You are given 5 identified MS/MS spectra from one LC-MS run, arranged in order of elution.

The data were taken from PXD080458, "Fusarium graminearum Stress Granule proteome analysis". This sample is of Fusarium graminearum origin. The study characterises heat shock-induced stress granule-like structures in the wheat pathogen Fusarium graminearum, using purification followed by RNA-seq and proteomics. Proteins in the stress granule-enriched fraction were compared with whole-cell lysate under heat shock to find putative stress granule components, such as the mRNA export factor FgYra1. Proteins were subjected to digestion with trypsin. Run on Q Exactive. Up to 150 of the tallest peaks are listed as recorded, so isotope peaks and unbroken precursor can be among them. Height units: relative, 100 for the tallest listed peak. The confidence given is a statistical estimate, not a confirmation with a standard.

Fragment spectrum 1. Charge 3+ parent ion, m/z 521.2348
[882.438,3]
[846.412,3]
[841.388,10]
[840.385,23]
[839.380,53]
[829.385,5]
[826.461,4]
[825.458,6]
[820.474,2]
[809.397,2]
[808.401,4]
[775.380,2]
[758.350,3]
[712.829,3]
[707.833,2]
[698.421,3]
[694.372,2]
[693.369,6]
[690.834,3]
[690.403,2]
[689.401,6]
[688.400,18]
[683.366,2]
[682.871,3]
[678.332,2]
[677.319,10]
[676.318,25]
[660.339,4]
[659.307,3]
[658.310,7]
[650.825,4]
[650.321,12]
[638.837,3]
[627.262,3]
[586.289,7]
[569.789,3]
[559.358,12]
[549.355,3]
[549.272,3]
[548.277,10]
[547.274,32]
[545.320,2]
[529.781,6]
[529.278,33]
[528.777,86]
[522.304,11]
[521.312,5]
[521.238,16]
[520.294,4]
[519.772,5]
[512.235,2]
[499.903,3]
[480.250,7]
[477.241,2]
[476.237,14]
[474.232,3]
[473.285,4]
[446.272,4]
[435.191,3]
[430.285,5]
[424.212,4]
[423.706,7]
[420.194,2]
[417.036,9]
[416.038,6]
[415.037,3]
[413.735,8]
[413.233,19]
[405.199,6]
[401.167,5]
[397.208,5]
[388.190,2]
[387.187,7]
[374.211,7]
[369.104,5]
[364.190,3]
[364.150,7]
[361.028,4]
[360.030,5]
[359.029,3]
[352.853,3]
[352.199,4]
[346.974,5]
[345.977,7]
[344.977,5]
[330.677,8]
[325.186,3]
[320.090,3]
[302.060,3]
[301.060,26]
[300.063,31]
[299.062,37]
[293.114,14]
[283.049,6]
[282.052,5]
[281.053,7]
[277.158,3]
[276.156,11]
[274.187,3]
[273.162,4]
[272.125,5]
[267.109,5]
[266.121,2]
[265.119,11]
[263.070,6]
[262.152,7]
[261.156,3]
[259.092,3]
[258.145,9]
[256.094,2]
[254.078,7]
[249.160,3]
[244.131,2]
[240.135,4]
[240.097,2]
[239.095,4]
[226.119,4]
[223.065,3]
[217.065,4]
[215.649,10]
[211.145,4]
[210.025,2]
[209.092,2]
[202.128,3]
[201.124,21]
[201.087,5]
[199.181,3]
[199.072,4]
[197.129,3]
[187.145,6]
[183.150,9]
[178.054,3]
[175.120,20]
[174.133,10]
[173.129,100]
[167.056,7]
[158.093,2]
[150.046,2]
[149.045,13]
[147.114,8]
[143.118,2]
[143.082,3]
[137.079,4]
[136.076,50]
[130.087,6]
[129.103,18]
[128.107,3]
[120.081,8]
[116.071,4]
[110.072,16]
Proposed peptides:
* M(ox)DGADPIADDDVRR - 99%
Calculated mass: 1560.6838 Da; Order taken from the database: V12-R13
Assigned peaks: 158.09: y1-NH3 | 175.12: y1 | 199.07: b2-CH4SO | 215.65: y3++ | 256.09: b3-CH4SO | 263.07: b2 | 273.16: y4++ | 320.09: b3 | 330.68: y5++ | 423.71: y7++ | 424.21: y7++ isotope | 430.29: y3 | 480.25: y8++ | 499.90: p-CH4SO+++ | 521.24: p+++ | 528.78: y9++ | 529.28: y9++ isotope | 529.78: y9++ 2nd isotope | 545.32: y4 | 586.29: y10++ | 650.32: y12++ | 650.83: y12++ isotope | 660.34: y5 | 707.83: y13++ | 758.35: y6-NH3 | 775.38: y6 | 829.39: y7-NH3 | 846.41: y7
Another precursor seems to contribute: SLYEAAEEK (2+), giving 147.11: y1 | 201.12: b2 | 276.16: y2 | 364.19: b3 | 405.20: y3 | 476.24: y4 | 547.27: y5 | 676.32: y6 | 839.38: y7

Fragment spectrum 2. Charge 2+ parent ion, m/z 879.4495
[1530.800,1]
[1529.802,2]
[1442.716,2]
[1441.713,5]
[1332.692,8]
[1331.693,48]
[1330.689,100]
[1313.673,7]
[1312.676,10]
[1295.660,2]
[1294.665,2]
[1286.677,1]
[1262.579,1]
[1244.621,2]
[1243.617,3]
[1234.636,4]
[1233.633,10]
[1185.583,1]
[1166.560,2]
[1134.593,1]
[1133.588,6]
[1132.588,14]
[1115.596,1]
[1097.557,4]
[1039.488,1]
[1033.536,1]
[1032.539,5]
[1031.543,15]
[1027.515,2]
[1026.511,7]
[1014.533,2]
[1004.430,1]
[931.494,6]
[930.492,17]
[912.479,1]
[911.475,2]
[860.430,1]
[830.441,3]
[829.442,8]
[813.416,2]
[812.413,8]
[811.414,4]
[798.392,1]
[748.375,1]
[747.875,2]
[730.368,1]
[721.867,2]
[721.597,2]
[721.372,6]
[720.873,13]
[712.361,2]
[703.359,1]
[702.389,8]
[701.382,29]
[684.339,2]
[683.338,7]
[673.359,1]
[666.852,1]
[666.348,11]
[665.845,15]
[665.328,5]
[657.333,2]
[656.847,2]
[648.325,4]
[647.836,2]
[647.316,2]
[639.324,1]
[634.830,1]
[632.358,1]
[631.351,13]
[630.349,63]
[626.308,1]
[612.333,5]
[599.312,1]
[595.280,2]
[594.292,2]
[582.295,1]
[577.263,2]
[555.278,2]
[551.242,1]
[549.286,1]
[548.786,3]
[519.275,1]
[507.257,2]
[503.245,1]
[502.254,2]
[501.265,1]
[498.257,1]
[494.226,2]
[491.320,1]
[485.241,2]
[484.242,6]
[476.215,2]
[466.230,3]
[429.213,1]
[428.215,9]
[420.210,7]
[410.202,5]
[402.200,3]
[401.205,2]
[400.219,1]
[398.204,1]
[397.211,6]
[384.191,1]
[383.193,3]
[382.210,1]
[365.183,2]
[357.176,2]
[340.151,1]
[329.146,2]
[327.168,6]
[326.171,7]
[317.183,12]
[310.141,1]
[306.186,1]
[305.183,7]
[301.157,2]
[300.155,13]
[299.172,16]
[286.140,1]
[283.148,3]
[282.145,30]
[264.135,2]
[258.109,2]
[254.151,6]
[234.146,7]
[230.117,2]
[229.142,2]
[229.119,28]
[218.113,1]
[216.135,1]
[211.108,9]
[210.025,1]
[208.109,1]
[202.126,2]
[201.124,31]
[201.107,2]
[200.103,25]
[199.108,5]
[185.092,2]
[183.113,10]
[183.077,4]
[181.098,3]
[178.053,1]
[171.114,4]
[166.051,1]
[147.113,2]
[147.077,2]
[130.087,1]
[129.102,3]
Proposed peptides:
* EVAQPTTTTQAPLDASK - 99%
Calculated mass: 1756.8843 Da; Order taken from the database: E1-V2, P12-L13
Assigned peaks: 129.10: y1-H2O | 130.09: y1-NH3 | 147.11: y1 | 171.11: VA internal | 181.10: PT-H2O internal | 199.11: PT internal | 200.10: AQ internal | 201.11: AQ internal isotope | 201.12: a2 | 202.13: a2 isotope | 211.11: b2-H2O | 216.14: y2-H2O | 229.12: b2 | 234.15: y2 | 282.15: b3-H2O | 283.15: b3-H2O isotope | 299.17: VAQ internal | 300.16: b3 | 301.16: b3 isotope | 305.18: y3 | 306.19: y3 isotope | 326.17: PLD internal | 327.17: QPT internal | 397.21: APLD internal | 398.20: AQPT internal | 400.22: a4 | 401.21: PTTT internal | 402.20: y4-H2O | 410.20: b4-H2O | 420.21: y4 | 428.22: b4 | 484.24: PLDAS internal | 485.24: PLDAS internal isotope | 502.25: PTTTT internal | 507.26: b5-H2O | 612.33: y6-H2O | 630.35: y6 | 631.35: y6 isotope | 632.36: y6 2nd isotope | 656.85: y13-H2O++ | 657.33: y13-NH3++ | 665.85: y13++ | 666.35: y13++ isotope | 666.85: y13++ 2nd isotope | 701.38: y7 | 702.39: y7 isotope | 720.87: y14-H2O++ | 721.37: y14-H2O++ isotope | 721.87: y14-H2O++ 2nd isotope | 812.41: y8-NH3 | 813.42: y8-NH3 isotope | 829.44: y8 | 830.44: y8 isotope | 930.49: y9 | 931.49: y9 isotope | 1031.54: y10 | 1032.54: y10 isotope | 1033.54: y10 2nd isotope | 1132.59: y11 | 1133.59: y11 isotope | 1134.59: y11 2nd isotope | 1233.63: y12 | 1234.64: y12 isotope | 1312.68: y13-H2O | 1313.67: y13-H2O isotope | 1330.69: y13 | 1331.69: y13 isotope | 1332.69: y13 2nd isotope | 1441.71: y14-NH3 | 1442.72: y14-NH3 isotope

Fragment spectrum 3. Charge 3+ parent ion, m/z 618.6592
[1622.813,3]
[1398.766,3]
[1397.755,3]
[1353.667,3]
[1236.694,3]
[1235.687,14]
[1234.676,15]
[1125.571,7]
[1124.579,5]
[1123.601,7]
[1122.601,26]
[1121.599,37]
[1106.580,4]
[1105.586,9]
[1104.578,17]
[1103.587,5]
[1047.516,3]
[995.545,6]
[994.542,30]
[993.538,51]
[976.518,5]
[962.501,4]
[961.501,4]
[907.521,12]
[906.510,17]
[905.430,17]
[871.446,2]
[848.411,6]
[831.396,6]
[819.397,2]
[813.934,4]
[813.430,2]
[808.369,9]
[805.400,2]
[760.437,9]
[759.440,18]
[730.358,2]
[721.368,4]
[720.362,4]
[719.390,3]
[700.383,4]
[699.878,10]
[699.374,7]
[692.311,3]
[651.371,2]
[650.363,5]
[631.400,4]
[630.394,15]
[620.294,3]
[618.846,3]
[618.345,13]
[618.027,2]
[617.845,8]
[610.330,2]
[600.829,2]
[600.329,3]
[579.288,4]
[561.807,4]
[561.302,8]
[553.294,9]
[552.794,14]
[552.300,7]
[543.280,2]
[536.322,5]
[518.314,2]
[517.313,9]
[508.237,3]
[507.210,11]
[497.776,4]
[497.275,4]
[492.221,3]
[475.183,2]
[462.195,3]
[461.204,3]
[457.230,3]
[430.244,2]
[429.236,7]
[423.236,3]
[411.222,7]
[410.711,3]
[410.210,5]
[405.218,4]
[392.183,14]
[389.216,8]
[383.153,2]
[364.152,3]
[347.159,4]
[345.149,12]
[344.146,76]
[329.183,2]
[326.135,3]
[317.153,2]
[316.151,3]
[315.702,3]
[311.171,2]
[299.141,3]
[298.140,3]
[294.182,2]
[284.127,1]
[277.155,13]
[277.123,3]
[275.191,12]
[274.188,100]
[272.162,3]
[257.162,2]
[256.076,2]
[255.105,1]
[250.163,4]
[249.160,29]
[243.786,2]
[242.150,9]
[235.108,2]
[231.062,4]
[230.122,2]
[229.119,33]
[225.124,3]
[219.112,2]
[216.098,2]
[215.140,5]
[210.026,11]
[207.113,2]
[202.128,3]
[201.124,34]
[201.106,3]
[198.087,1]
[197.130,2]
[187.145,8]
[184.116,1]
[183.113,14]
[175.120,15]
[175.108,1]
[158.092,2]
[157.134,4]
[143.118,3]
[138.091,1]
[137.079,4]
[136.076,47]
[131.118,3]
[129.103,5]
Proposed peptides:
* LDDLYIQSFEIKDVR - 99%
Calculated mass: 1852.9571 Da; Order taken from the database: L1-D2
Assigned peaks: 136.08: Imm-Y | 137.08: Imm-Y isotope | 158.09: y1-NH3 | 175.12: y1 | 198.09: QS-H2O internal | 201.12: a2 | 202.13: a2 isotope | 207.11: SF-CO internal | 216.10: QS internal | 229.12: b2 | 230.12: b2 isotope | 231.06: DD internal | 235.11: SF internal | 242.15: IQ internal | 249.16: LY-CO internal | 250.16: LY-CO internal isotope | 257.16: y2-NH3 | 274.19: y2 | 275.19: y2 isotope | 277.16: LY internal | 311.17: IQS-H2O internal | 315.70: y5++ | 316.15: a3 | 326.14: b3-H2O | 329.18: IQS internal | 344.15: b3 | 345.15: b3 isotope | 364.15: SFE internal | 389.22: y3 | 392.18: DLY internal | 429.24: a4 | 457.23: b4 | 497.28: y8++ | 497.78: y8++ isotope | 507.21: DDLY internal | 517.31: y4 | 518.31: y4 isotope | 552.30: y9-H2O++ | 552.79: y9-NH3++ | 553.29: y9-NH3++ isotope | 561.30: y9++ | 561.81: y9++ isotope | 620.29: b5 | 630.39: y5 | 631.40: y5 isotope | 699.37: y11++ | 699.88: y11++ isotope | 700.38: y11++ 2nd isotope | 759.44: y6 | 760.44: y6 isotope | 813.43: y13++ | 813.93: y13++ isotope | 906.51: y7 | 907.52: y7 isotope | 976.52: y8-NH3 | 993.54: y8 | 994.54: y8 isotope | 995.55: y8 2nd isotope | 1103.59: y9-H2O | 1104.58: y9-NH3 | 1105.59: y9-NH3 isotope | 1106.58: y9-NH3 2nd isotope | 1121.60: y9 | 1122.60: y9 isotope | 1123.60: y9 2nd isotope | 1234.68: y10 | 1235.69: y10 isotope | 1236.69: y10 2nd isotope | 1397.76: y11 | 1398.77: y11 isotope

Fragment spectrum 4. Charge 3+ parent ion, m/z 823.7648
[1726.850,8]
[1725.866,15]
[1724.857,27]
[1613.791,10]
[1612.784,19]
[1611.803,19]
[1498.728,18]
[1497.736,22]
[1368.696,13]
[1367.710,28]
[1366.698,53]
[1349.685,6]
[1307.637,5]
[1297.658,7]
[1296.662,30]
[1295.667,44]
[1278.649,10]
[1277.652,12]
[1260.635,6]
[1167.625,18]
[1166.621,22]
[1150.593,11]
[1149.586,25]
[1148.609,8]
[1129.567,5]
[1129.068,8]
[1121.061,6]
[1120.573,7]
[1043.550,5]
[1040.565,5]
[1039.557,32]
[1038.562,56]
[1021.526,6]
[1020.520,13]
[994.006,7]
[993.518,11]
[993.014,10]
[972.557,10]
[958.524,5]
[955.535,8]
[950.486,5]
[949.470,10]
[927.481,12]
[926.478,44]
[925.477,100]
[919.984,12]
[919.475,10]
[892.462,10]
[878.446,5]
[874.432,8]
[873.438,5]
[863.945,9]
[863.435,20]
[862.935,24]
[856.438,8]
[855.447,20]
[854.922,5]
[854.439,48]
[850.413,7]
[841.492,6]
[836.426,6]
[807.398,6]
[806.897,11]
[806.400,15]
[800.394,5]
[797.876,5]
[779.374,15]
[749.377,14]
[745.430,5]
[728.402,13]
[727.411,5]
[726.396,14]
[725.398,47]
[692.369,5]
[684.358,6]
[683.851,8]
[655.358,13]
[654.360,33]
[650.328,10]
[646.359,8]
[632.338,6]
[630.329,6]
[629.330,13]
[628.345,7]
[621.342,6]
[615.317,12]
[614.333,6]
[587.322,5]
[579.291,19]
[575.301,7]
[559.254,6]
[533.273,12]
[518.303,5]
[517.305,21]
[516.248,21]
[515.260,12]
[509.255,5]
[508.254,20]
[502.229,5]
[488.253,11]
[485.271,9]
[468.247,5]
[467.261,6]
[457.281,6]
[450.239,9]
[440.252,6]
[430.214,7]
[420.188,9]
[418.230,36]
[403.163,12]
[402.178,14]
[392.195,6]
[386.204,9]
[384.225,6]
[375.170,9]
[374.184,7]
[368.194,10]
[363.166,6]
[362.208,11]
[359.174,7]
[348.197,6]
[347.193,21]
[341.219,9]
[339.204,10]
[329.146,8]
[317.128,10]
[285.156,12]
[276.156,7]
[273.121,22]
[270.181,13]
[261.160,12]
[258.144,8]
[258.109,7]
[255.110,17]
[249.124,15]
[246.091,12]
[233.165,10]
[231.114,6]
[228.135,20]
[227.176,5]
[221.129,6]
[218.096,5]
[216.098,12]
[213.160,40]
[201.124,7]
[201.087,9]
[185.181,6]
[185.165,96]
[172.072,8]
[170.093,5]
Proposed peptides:
* VLGNTFILNMAEQLAEAHVAAEK - 99%
Calculated mass: 2468.2733 Da; Order taken from the database: V1-L2, E22-K23
Assigned peaks: 172.07: GN internal | 185.17: a2 | 201.09: AE internal | 213.16: b2 | 216.10: NT internal | 218.10: NM-CO internal | 221.13: TF-CO internal | 227.18: IL internal | 228.14: LN internal | 231.11: TF-H2O internal | 233.17: FI-CO internal | 246.09: NM internal | 249.12: TF internal | 255.11: GNT-H2O internal | 258.11: EQ internal | 258.14: y2-H2O | 261.16: FI internal | 270.18: b3 | 273.12: GNT internal | 276.16: y2 | 285.16: LGN internal | 317.13: NMA internal | 329.15: AEQ internal | 341.22: ILN internal | 347.19: y3 | 348.20: y3 isotope | 359.17: LNM internal | 362.21: TFI internal | 363.17: NTF internal | 384.23: b4 | 386.20: LGNT internal | 418.23: y4 | 420.19: GNTF internal | 430.21: LNMA internal | 457.28: a5 | 467.26: b5-H2O | 468.25: b5-NH3 | 485.27: b5 | 517.31: y5 | 575.30: y11-NH3++ | 614.33: b6-H2O | 615.32: b6-NH3 | 632.34: b6 | 654.36: y6 | 655.36: y6 isotope | 683.85: y13++ | 684.36: y13++ isotope | 725.40: y7 | 726.40: y7 isotope | 727.41: b7-H2O | 728.40: b7-NH3 | 745.43: b7 | 749.38: y14++ | 797.88: y15-NH3++ | 806.40: y15++ | 806.90: y15++ isotope | 807.40: y15++ 2nd isotope | 836.43: y8-H2O | 841.49: b8-NH3 | 854.44: y8 | 855.45: y8 isotope | 862.94: y16++ | 863.44: y16++ isotope | 919.48: y17++ | 919.98: y17++ isotope | 925.48: y9 | 926.48: y9 isotope | 927.48: y9 2nd isotope | 955.54: b9-NH3 | 972.56: b9 | 993.01: y18++ | 993.52: y18++ isotope | 1038.56: y10 | 1039.56: y10 isotope | 1040.57: y10 2nd isotope | 1043.55: y19++ | 1120.57: y21-NH3++ | 1129.07: y21++ | 1129.57: y21++ isotope | 1148.61: y11-H2O | 1149.59: y11-NH3 | 1150.59: y11-NH3 isotope | 1166.62: y11 | 1167.63: y11 isotope | 1277.65: y12-H2O | 1278.65: y12-H2O isotope | 1295.67: y12 | 1296.66: y12 isotope | 1297.66: y12 2nd isotope | 1349.69: y13-NH3 | 1366.70: y13 | 1367.71: y13 isotope | 1497.74: y14 | 1498.73: y14 isotope | 1611.80: y15 | 1724.86: y16 | 1725.87: y16 isotope

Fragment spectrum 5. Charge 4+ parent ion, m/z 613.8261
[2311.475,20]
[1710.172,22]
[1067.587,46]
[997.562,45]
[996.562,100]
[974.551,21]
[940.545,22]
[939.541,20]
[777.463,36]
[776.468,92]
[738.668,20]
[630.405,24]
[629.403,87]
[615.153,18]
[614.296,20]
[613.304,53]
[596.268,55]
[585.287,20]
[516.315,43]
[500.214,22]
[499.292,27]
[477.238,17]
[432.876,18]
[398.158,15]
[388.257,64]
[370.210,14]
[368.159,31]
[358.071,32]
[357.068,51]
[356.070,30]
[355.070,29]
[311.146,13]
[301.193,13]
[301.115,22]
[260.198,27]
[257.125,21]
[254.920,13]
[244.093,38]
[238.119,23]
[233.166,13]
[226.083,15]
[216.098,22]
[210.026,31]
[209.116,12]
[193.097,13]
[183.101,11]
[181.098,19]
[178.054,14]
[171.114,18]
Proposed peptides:
* NEGAGALLTGVGPTFAGYFLQGALK - 90%
Calculated mass: 2451.2798 Da; Order taken from the database: N1-E2, A4-A6, L7-F15, G22-A23, L24-K25
Assigned peaks: 216.10: a2 | 226.08: b2-H2O | 244.09: b2 | 257.13: QGA internal | 260.20: y2 | 301.12: b3 | 368.16: GYF internal | 370.21: LQGA internal | 388.26: y4 | 499.29: y5-NH3 | 500.21: b6 | 516.32: y5 | 596.27: b7-NH3 | 629.40: y6 | 630.41: y6 isotope | 776.47: y7 | 939.54: y8 | 940.55: y8 isotope | 996.56: y9 | 997.56: y9 isotope | 1067.59: y10